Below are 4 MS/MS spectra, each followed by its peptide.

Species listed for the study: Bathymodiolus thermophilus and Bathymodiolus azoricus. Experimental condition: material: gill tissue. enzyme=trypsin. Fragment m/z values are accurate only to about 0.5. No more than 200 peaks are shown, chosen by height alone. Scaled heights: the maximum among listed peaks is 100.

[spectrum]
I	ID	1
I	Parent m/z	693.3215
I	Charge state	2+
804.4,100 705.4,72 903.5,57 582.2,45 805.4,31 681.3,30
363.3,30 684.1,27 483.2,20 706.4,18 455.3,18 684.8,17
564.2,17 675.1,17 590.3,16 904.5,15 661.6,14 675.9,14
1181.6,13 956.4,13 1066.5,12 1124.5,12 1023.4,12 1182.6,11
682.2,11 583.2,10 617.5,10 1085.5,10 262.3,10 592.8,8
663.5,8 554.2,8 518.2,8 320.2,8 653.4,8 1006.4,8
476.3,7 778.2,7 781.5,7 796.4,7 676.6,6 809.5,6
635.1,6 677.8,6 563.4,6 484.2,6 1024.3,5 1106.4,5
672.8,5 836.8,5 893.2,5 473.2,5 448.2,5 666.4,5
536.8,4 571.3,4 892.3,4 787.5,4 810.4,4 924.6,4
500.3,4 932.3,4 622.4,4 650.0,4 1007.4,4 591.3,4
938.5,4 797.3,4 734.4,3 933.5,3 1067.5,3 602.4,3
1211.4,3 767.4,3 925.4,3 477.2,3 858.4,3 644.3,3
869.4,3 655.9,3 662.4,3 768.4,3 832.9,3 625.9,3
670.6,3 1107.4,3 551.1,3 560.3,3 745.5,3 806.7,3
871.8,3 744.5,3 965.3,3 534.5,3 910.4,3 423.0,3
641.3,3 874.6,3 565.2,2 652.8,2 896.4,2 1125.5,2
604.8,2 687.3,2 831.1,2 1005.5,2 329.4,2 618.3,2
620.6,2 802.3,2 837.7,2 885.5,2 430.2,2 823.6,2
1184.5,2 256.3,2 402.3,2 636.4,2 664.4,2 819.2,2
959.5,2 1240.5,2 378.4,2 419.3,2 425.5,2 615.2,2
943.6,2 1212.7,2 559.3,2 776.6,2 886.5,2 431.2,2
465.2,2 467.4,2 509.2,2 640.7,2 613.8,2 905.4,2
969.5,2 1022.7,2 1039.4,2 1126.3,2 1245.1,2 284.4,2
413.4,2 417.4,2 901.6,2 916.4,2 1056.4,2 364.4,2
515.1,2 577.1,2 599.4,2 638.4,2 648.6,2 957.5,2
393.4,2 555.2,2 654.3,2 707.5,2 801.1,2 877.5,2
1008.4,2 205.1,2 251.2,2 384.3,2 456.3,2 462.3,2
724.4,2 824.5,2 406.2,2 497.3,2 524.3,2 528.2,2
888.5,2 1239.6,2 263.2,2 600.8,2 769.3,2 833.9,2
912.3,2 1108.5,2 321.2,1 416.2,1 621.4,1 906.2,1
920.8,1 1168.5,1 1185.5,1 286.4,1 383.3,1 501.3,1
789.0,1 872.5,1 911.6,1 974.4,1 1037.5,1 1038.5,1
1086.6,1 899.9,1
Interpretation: GM(ox)DYVVDNITSR
Confidence in the match: 0.99
Alternative assignments: none found
Molecular formula: C57H92N16O22S; Monoisotopic mass: 1384.6293 Da; Intensity explained: 54%
Ion assignments:
262.3,y2
363.3,y3
364.4,y3 M+1
455.3,a4
476.3,y4
483.2,b4
484.2,b4 M+1
554.2,a5
564.2,b5-H2O
565.2,b5-H2O M+1
582.2,b5
583.2,b5 M+1
590.3,y5
681.3,b6
682.2,b6 M+1
687.3,y6-H2O
705.4,y6
706.4,y6 M+1
796.4,b7
797.3,b7 M+1
804.4,y7
805.4,y7 M+1
885.5,y8-H2O
892.3,b8-H2O
903.5,y8
904.5,y8 M+1
910.4,b8
1005.5,b9-H2O
1006.4,b9-NH3
1007.4,b9-NH3 M+1
1023.4,b9
1024.3,b9 M+1
1066.5,y9
1067.5,y9 M+1
1124.5,b10
1125.5,b10 M+1
1181.6,y10
1182.6,y10 M+1
1211.4,b11

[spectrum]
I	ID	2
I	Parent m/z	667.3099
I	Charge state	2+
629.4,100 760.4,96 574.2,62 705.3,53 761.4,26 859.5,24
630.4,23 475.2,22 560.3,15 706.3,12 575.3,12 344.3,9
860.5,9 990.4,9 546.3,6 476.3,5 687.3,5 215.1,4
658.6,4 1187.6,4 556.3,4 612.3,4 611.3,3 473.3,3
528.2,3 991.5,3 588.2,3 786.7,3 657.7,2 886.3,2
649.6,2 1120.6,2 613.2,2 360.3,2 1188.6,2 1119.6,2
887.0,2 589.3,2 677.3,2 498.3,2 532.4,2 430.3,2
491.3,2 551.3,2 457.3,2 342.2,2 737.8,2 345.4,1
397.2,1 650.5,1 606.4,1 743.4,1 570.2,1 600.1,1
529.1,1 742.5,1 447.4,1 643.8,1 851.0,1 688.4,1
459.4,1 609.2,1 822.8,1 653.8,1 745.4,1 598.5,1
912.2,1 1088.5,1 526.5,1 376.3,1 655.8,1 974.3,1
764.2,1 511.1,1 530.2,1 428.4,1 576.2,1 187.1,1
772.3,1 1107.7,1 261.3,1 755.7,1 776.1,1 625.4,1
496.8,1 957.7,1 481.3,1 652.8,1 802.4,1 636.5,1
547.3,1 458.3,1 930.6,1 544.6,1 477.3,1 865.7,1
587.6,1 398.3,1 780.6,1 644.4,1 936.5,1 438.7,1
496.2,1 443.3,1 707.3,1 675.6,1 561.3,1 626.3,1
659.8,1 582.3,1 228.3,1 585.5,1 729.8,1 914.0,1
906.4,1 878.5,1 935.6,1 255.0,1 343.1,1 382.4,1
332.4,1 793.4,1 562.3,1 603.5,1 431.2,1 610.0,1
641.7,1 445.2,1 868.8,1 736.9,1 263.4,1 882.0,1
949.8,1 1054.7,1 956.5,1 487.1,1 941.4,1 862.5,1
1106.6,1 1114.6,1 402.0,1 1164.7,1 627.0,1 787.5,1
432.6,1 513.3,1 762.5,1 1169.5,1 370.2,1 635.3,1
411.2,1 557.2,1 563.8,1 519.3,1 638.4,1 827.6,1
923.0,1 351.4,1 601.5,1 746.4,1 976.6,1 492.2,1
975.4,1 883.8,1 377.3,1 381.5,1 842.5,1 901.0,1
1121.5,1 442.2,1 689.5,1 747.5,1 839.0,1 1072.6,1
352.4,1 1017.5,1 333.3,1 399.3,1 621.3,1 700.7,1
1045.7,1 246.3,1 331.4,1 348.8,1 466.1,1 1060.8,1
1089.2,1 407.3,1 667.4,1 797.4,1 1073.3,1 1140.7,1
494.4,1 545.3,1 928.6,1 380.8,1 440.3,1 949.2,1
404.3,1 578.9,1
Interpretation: DVEMVMPGDNVK
Confidence in the match: 0.99
Alternative assignments: none found
Molecular formula: C55H92N14O20S2; Monoisotopic mass: 1332.6054 Da; Intensity explained: 77%
Ion assignments:
215.1,b2
344.3,b3
360.3,y3
475.2,b4 or y4
546.3,a5
556.3,b5-H2O
557.2,b5-H2O M+1
560.3,y10 2+
574.2,b5
575.3,b5 M+1
611.3,y6-H2O
612.3,y6-NH3
629.4,y6
630.4,y6 M+1
687.3,b6-H2O
688.4,b6-H2O M+1
705.3,b6
706.3,b6 M+1
760.4,y7
761.4,y7 M+1
859.5,y8
860.5,y8 M+1
990.4,y9
991.5,y9 M+1
1119.6,y10
1187.6,b11
1188.6,b11 M+1

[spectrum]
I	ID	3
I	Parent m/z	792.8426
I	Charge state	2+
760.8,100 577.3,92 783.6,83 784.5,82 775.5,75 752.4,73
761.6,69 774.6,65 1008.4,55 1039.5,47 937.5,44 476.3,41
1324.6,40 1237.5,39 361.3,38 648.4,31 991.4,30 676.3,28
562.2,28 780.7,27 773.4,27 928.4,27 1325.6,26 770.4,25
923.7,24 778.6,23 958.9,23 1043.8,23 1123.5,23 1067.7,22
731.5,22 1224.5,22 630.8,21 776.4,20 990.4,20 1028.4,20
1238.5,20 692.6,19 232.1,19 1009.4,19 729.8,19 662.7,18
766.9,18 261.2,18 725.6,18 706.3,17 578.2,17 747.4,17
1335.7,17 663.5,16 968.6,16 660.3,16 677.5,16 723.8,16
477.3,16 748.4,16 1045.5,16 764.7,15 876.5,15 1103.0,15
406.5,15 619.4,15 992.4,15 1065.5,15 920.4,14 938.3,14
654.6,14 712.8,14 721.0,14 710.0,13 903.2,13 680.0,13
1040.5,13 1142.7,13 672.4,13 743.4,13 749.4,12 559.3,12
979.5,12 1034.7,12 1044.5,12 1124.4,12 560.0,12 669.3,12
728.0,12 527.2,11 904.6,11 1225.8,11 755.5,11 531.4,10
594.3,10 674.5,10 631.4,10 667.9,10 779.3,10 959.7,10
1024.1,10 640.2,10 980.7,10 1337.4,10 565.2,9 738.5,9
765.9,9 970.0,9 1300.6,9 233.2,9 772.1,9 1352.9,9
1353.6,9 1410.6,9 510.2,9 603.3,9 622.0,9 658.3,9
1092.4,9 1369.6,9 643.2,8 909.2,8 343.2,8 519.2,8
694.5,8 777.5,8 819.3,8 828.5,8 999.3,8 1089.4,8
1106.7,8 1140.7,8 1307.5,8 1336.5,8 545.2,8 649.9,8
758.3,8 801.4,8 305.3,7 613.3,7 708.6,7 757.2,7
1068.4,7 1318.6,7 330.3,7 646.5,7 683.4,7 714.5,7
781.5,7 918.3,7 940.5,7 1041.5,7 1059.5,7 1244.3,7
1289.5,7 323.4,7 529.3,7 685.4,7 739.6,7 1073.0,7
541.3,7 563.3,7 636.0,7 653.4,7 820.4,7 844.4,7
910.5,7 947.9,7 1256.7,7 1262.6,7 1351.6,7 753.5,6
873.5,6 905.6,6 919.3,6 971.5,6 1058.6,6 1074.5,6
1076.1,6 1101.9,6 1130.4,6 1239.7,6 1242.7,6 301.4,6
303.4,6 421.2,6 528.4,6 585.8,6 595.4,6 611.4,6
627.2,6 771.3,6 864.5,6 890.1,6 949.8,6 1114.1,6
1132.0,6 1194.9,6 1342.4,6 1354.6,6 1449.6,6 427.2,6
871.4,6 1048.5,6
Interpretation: M(ox)LSNWM(ox)NVTDEGR
Confidence in the match: 0.99
Alternative assignments: none found
Molecular formula: C64H101N19O24S2; Monoisotopic mass: 1583.6708 Da; Intensity explained: 26%
Ion assignments:
232.1,y2
261.2,b2
361.3,y3
476.3,y4
477.3,y4 M+1
577.3,y5
578.2,y5 M+1
631.4,b5-NH3
648.4,b5
676.3,y6
677.5,y6 M+1
783.6,precursor-H2O 2+
937.5,y8
938.3,y8 M+1
991.4,b8-NH3
992.4,b8-NH3 M+1
1008.4,b8
1009.4,b8 M+1
1123.5,y9
1124.4,y9 M+1
1224.5,b10
1237.5,y10
1238.5,y10 M+1
1324.6,y11
1325.6,y11 M+1
1335.7,b11-H2O
1353.6,b11
1354.6,b11 M+1
1410.6,b12

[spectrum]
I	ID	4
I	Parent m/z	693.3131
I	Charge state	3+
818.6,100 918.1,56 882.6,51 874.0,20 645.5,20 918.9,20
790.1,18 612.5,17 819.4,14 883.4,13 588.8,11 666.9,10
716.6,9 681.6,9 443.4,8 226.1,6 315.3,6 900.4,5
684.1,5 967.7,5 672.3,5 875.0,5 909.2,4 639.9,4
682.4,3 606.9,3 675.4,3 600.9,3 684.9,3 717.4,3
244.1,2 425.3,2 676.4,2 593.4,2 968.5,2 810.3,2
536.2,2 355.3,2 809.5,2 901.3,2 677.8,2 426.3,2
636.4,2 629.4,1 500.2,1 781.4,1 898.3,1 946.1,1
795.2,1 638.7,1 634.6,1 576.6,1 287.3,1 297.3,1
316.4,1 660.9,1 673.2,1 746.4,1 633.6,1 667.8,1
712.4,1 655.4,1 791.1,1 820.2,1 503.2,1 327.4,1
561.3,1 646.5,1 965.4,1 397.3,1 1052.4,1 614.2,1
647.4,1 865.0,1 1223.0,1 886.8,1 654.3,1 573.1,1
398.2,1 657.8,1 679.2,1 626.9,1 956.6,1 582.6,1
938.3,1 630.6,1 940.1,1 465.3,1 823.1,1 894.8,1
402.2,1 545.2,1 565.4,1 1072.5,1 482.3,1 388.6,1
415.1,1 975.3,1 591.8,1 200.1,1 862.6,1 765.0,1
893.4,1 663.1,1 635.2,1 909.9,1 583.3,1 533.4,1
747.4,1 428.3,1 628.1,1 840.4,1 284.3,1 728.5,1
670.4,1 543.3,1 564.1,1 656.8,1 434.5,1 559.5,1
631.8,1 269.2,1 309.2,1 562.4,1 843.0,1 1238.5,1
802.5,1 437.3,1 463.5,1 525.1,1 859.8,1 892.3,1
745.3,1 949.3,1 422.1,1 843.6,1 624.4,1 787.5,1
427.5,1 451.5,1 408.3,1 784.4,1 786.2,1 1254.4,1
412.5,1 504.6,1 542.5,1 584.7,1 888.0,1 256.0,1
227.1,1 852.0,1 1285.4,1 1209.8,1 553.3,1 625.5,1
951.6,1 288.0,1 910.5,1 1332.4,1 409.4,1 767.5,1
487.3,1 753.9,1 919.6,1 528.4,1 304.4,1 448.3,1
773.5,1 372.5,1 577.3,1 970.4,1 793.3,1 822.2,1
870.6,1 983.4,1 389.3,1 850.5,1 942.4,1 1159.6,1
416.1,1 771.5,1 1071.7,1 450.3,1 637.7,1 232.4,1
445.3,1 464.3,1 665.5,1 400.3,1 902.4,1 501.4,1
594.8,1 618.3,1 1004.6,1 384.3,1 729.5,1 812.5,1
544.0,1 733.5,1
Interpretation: GSVAQGFVM(ox)NGENVEDHSGK
Confidence in the match: 0.99
Alternative assignments: none found
Molecular formula: C85H132N26O33S; Monoisotopic mass: 2076.9171 Da; Intensity explained: 54%
Ion assignments:
226.1,b3-H2O
244.1,b3
315.3,b4
425.3,b5-H2O
593.4,y11 2+
612.5,y17 3+
645.5,b13-H2O 2+ or y18 3+
666.9,y12 2+
672.3,y6
673.2,y6 M+1
716.6,y13 2+
790.1,y14 2+
818.6,y15 2+
882.6,y16 2+
909.2,y17-H2O 2+
918.1,y17 2+
967.7,y18 2+